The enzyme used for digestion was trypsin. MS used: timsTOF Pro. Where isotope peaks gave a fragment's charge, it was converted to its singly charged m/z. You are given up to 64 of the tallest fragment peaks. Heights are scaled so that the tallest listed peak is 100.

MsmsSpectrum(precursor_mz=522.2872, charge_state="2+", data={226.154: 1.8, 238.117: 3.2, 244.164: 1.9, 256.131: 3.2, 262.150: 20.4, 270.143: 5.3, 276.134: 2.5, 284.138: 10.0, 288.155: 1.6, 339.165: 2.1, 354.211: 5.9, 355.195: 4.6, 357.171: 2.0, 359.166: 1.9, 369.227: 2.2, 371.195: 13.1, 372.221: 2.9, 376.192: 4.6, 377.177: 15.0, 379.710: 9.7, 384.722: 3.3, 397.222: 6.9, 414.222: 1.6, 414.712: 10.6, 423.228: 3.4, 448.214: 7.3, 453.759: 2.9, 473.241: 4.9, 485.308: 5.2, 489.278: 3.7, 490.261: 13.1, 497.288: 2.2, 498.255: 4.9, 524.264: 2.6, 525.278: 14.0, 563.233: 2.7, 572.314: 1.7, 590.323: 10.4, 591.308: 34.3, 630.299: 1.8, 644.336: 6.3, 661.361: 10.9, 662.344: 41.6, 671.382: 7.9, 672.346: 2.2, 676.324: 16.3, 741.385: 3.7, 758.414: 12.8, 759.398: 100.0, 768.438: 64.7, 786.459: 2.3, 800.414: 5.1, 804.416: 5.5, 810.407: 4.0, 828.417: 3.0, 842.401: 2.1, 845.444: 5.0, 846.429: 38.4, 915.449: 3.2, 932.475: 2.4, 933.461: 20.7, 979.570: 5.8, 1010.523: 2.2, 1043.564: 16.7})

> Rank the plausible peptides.
M[Oxidation]KPWIQPK
Confidence: near certain
Close rivals: n/a

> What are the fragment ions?
768.44: y6, 1043.56: precursor, 671.38: y5, 354.21: y3-H2O, 485.31: y4, 800.41: b6, 355.20: y3-NH3, 384.72: y6(2+), 372.22: y3, 276.13: b2, 672.35: b5, 244.16: y2, 226.15: y2-H2O

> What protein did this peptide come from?
Alpha-S2-casein (CSN1S2, P02663, Bos taurus), residues 205 to 212.

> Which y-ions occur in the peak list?
y2, y3, y4, y5 and y6.